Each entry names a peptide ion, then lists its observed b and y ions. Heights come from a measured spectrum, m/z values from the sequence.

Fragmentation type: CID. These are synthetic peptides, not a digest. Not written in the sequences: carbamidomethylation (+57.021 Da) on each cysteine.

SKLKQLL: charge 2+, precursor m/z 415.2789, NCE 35
<peaks>
> (132.10 100) [y1]
> (216.13 420) [b2]
> (245.19 110) [y2]
> (293.19 30) [b5^2+]
> (329.22 170) [b3]
> (349.73 680) [b6^2+]
> (371.76 110) [y6^2+]
> (373.24 80) [y3]
> (457.31 100) [b4]
> (501.34 270) [y4]
> (585.37 160) [b5]
> (614.42 1000) [y5]
> (698.46 300) [b6]
</peaks>

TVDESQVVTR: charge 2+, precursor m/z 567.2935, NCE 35
<peaks>
> (175.12 30) [y1]
> (201.12 190) [b2]
> (276.17 160) [y2]
> (316.15 60) [b3]
> (375.24 200) [y3]
> (445.19 70) [b4]
> (467.24 60) [y8^2+]
> (474.30 130) [y4]
> (516.77 20) [y9^2+]
> (532.22 40) [b5]
> (602.36 100) [y5]
> (660.28 40) [b6]
> (689.39 210) [y6]
> (759.35 70) [b7]
> (818.44 100) [y7]
> (858.42 70) [b8]
> (933.46 1000) [y8]
> (959.47 30) [b9]
</peaks>

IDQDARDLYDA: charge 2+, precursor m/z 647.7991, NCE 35
<peaks>
> (205.08 80) [y2]
> (229.12 30) [b2]
> (350.17 10) [b6^2+]
> (357.18 30) [b3]
> (368.15 120) [y3]
> (407.69 10) [b7^2+]
> (464.23 70) [b8^2+]
> (469.71 10) [y8^2+]
> (472.20 80) [b4]
> (481.23 40) [y4]
> (533.74 130) [y9^2+]
> (543.24 50) [b5]
> (545.76 230) [b9^2+]
> (591.26 140) [y10^2+]
> (596.26 80) [y5]
> (603.28 1000) [b10^2+]
> (699.34 130) [b6]
> (752.36 90) [y6]
> (814.37 110) [b7]
> (823.39 100) [y7]
> (927.45 500) [b8]
> (938.42 90) [y8]
> (1066.48 50) [y9]
> (1090.52 500) [b9]
> (1181.51 40) [y10]
</peaks>

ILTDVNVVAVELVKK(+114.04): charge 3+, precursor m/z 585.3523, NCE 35
<peaks>
> (227.18 120) [b2]
> (244.66 20) [y3^2+]
> (261.16 80) [y1]
> (301.21 10) [y4^2+]
> (328.22 40) [b3]
> (365.73 10) [y5^2+]
> (389.25 100) [y2]
> (415.26 70) [y6^2+]
> (443.25 80) [b4]
> (450.78 50) [y7^2+]
> (488.32 180) [y3]
> (500.31 80) [y8^2+]
> (542.32 130) [b5]
> (549.85 120) [y9^2+]
> (601.40 130) [y4]
> (606.87 40) [y10^2+]
> (656.36 40) [b6]
> (713.92 140) [y12^2+]
> (730.45 140) [y5]
> (747.45 100) [b14^2+]
> (755.43 160) [b7]
> (764.44 1000) [y13^2+]
> (820.98 130) [y14^2+]
> (829.51 60) [y6]
> (854.50 20) [b8]
> (900.55 50) [y7]
> (925.54 40) [b9]
> (999.62 10) [y8]
> (1024.60 20) [b10]
</peaks>

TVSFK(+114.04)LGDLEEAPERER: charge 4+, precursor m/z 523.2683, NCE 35
<peaks>
> (201.12 40) [b2]
> (376.86 10) [y9^3+]
> (379.20 10) [y6^2+]
> (443.72 20) [y7^2+]
> (471.90 10) [y12^3+]
> (508.24 60) [y8^2+]
> (552.62 40) [y13^3+]
> (564.79 20) [y9^2+]
> (601.64 40) [y14^3+]
> (622.30 30) [y10^2+]
> (630.65 1000) [y15^3+]
> (650.81 50) [y11^2+]
> (663.67 10) [y16^3+]
> (707.35 20) [y12^2+]
> (828.42 20) [y13^2+]
</peaks>

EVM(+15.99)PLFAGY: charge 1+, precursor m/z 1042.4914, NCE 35
<peaks>
> (376.15 30) [b3]
> (457.21 50) [y4]
> (570.29 20) [y5]
> (586.29 80) [b5]
> (667.34 1000) [y6]
> (733.36 450) [b6]
> (804.40 760) [b7]
> (814.38 220) [y7]
> (861.42 330) [b8]
</peaks>

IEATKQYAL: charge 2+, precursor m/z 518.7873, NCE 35
<peaks>
> (203.14 90) [y2]
> (243.13 530) [b2]
> (314.17 100) [b3]
> (336.19 20) [b6^2+]
> (366.20 30) [y3]
> (397.72 40) [y7^2+]
> (415.22 170) [b4]
> (417.72 60) [b7^2+]
> (453.24 510) [b8^2+]
> (462.25 200) [y8^2+]
> (494.26 50) [y4]
> (543.31 30) [b5]
> (622.36 70) [y5]
> (671.37 80) [b6]
> (723.40 160) [y6]
> (794.44 1000) [y7]
> (834.44 150) [b7]
> (905.47 220) [b8]
> (923.48 70) [y8]
</peaks>

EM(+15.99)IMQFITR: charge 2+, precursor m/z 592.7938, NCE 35
<peaks>
> (175.12 40) [y1]
> (276.17 470) [y2]
> (277.09 110) [b2]
> (389.25 450) [y3]
> (390.17 130) [b3]
> (521.21 30) [b4]
> (528.27 20) [y8^2+]
> (536.32 1000) [y4]
> (649.27 20) [b5]
> (664.38 800) [y5]
> (795.42 570) [y6]
> (796.34 200) [b6]
> (908.50 290) [y7]
> (909.42 180) [b7]
> (1010.47 30) [b8]
</peaks>

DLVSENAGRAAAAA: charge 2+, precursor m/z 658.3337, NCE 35
<peaks>
> (232.13 20) [y3]
> (303.17 10) [y4]
> (328.19 10) [b3]
> (374.20 10) [y5]
> (507.25 70) [b10^2+]
> (530.30 10) [y6]
> (542.77 270) [b11^2+]
> (544.26 30) [b5]
> (578.29 1000) [b12^2+]
> (587.33 40) [y7]
> (613.81 740) [b13^2+]
> (729.34 20) [b7]
> (772.41 20) [y9]
> (942.46 40) [b9]
> (988.48 30) [y11]
> (1013.50 60) [b10]
> (1084.54 130) [b11]
> (1155.58 70) [b12]
</peaks>

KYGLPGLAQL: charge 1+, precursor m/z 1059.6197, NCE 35
<peaks>
> (462.27 20) [b4]
> (559.32 20) [b5]
> (598.36 1000) [y6]
> (616.35 30) [b6]
> (711.44 100) [y7]
> (729.43 250) [b7]
> (768.46 40) [y8]
> (800.47 330) [b8]
> (928.53 400) [b9]
> (931.52 90) [y9]
</peaks>

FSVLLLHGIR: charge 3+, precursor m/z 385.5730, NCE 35
<peaks>
> (175.12 130) [y1]
> (235.11 130) [b2]
> (241.65 20) [y4^2+]
> (298.19 40) [y5^2+]
> (345.22 30) [y3]
> (354.73 70) [y6^2+]
> (411.27 260) [y7^2+]
> (460.81 1000) [y8^2+]
> (482.28 30) [y4]
> (504.32 290) [y9^2+]
> (595.37 20) [y5]
> (708.45 20) [y6]
</peaks>

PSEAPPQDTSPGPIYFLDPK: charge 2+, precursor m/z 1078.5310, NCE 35
<peaks>
> (359.19 10) [y3]
> (385.17 30) [b4]
> (482.22 30) [b5]
> (619.34 50) [y5]
> (707.34 30) [b7]
> (782.41 90) [y6]
> (822.36 170) [b8]
> (837.92 10) [y15^2+]
> (886.45 1000) [y16^2+]
> (895.49 10) [y7]
> (921.97 150) [y17^2+]
> (923.41 80) [b9]
> (986.49 20) [y18^2+]
> (992.55 80) [y8]
> (1010.44 140) [b10]
> (1049.57 40) [y9]
> (1146.62 280) [y10]
> (1164.52 20) [b12]
> (1233.65 110) [y11]
> (1334.70 270) [y12]
> (1374.65 60) [b14]
> (1449.73 60) [y13]
> (1537.72 50) [b15]
> (1674.84 80) [y15]
> (1684.79 20) [b16]
> (1771.89 140) [y16]
> (1797.87 40) [b17]
> (1912.90 750) [b18]
</peaks>

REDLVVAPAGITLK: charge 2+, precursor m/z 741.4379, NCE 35
<peaks>
> (260.20 60) [y2]
> (286.15 30) [b2]
> (361.24 150) [y3]
> (392.22 20) [b7^2+]
> (401.18 360) [b3]
> (440.75 50) [b8^2+]
> (474.33 20) [y4]
> (476.27 20) [b9^2+]
> (504.78 70) [b10^2+]
> (514.26 80) [b4]
> (531.35 80) [y5]
> (561.32 30) [b11^2+]
> (602.39 110) [y6]
> (611.84 180) [b12^2+]
> (613.33 200) [b5]
> (663.39 10) [y13^2+]
> (699.44 500) [y7]
> (712.40 560) [b6]
> (770.48 250) [y8]
> (783.44 1000) [b7]
> (869.55 140) [y9]
> (880.49 20) [b8]
> (951.53 220) [b9]
> (968.61 60) [y10]
> (1008.55 330) [b10]
> (1081.70 480) [y11]
> (1121.63 410) [b11]
> (1196.72 50) [y12]
> (1222.68 330) [b12]
> (1325.77 20) [y13]
> (1335.76 210) [b13]
</peaks>